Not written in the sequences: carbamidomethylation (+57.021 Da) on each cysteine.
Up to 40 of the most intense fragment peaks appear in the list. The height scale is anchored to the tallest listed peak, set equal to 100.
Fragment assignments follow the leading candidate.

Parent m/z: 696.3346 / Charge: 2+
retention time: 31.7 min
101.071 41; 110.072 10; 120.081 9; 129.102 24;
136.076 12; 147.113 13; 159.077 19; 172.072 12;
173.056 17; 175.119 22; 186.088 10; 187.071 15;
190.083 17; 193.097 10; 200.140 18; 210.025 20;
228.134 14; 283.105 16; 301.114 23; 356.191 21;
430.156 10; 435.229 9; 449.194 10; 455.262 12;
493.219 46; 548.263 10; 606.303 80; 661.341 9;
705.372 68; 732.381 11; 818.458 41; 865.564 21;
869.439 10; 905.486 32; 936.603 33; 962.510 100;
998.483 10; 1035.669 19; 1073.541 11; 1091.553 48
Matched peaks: 175.119: y1+ +R | 493.219: y4+ +SCA | 606.303: y5+ +L | 705.372: y6+ +V | 818.458: y7+ +L | 905.486: y8+ +S | 962.510: y9+ +G | 1091.553: y10+ +E | 173.056: b2+ +DG | 301.114: b3+ +Q | 430.156: b4+ +E | 1073.541: y10-H2O+ | 283.105: b3-H2O+ | 159.077: int EG-CO | 186.088: int GQ | 187.071: int EG | 101.071: immonium Q
Match: DGQEGSLVLSCAR (very high)
Modified residues: only the fixed ones
Chemical formula: C55H94N18O22S
Calculated mass: 1390.6511 Da
Mass error: +2.6 ppm
Cleavages seen: 9 of 12
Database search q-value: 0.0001
Species: Toxoplasma gondii
Measured neutral mass: 1390.655 Da
Order not fixed by the main ion series: D1-G2, S10-A12
Probably mixed in: NLQVAGPVRLPVK/2 at m/z 695.93, with 147.113: y1+ | 228.134: b2+ | 356.191: b3+ | 455.262: b4+ | 865.564: y8+ | 936.603: y9+ | 1035.669: y10+

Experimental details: The analysed material came from Toxoplasma gondii GT1. Sample conditions: material: tachyzoites. Proteolysis was carried out with trypsin. Which instrument? Q Exactive.